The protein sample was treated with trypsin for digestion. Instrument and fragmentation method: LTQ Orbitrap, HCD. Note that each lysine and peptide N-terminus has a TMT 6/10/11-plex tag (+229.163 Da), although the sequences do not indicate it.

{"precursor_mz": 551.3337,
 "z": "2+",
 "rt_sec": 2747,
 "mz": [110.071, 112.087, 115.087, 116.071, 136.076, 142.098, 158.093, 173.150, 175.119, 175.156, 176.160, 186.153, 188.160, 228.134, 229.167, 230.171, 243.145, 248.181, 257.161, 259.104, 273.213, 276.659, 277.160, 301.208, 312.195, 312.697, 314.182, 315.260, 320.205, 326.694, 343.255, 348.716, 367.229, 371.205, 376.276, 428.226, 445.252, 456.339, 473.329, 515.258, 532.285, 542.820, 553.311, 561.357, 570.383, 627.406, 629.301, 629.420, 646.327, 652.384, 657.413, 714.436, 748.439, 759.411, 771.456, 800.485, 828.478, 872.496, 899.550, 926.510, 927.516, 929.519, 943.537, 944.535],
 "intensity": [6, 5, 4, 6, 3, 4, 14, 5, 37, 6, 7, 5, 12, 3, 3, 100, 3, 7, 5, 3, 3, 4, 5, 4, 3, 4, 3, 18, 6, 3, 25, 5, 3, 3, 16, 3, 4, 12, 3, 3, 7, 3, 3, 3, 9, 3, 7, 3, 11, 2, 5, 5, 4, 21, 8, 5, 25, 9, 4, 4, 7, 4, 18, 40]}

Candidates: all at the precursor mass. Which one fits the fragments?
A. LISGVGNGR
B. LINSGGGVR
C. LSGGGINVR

Answer: B

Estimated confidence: 99%
Explained peaks:
  175.119 y1
  445.252 y5
  532.285 y6
  646.327 y7
  759.411 y8
  343.255 b1
  456.339 b2
  570.383 b3
  657.413 b4
  714.436 b5
  771.456 b6
  828.478 b7
  158.093 y1-NH3
  257.161 y2-NH3
  314.182 y3-NH3
  371.205 y4-NH3
  428.226 y5-NH3
  515.258 y6-NH3
  629.301 y7-NH3
  315.260 a1
  629.420 a4
  800.485 a7
  542.820 p-NH3(2+)
  259.104 internal-NSG
  112.087 immonium R-NH3
  230.171 cleaved tag